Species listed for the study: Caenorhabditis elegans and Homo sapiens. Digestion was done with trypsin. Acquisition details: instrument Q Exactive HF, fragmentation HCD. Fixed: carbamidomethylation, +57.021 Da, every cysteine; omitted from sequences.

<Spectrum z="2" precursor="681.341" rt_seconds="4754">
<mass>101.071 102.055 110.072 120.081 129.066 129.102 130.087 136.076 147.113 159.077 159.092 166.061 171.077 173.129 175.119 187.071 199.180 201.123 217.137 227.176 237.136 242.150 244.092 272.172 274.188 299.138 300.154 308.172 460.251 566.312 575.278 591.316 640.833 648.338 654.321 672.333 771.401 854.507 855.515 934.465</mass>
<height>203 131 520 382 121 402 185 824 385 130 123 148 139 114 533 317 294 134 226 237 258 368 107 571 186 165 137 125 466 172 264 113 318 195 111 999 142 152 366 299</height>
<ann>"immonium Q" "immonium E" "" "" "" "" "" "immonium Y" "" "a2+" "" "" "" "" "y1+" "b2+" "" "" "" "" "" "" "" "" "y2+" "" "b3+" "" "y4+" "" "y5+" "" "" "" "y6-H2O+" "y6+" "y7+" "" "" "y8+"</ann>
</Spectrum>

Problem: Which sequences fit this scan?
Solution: GELQYVPN[Deamidated]GEVR
Conf.: 99%
Other contenders: nothing close